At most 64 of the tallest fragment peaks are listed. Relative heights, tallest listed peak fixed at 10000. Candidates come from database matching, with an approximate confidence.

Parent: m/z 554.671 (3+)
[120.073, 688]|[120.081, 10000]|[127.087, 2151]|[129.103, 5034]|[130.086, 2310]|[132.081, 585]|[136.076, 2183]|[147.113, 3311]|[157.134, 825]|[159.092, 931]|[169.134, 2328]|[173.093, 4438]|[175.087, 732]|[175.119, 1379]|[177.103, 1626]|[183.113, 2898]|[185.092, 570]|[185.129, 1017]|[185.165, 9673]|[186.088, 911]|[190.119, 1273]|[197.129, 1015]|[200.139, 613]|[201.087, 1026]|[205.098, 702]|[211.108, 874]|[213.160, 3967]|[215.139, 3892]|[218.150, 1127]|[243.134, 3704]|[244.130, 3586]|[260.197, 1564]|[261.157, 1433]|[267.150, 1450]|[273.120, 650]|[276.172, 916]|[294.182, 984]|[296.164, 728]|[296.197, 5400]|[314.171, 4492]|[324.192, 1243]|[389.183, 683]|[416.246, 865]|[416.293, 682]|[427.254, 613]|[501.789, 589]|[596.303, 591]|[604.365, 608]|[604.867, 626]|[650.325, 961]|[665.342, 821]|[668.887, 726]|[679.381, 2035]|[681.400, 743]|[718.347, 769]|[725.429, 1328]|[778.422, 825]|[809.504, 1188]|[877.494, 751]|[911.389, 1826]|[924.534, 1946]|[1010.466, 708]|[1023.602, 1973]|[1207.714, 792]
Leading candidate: LVLEALVDKQHGVIK (almost certain, 99%)
Mods: none; Elemental formula: C76H132N20O21; Bond coverage: 10 of 14; Precursor neutral mass: 1660.991 Da
Annotation: y1-H2O at 129.103, y1-NH3 at 130.086, y1 at 147.113, a2 at 185.165, b2 at 213.160, y2 at 260.197, int LEA-H2O at 296.164, int LEA at 314.171, y4 at 416.293, int LEAL at 427.254, y11++ at 604.365, y11++ iso1 at 604.867, y12++ at 668.887, y6 at 681.400, y13++ at 725.429, y7 at 809.504, y8 at 924.534, y9 at 1023.602, y11 at 1207.714

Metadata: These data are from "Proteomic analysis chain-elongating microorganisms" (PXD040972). Sample conditions: organism: Clostridium kluyveri-dominated enrichment culture; material: cell pellet; medium: mineral medium. Protease used: trypsin. Acquired on Q Exactive with HCD.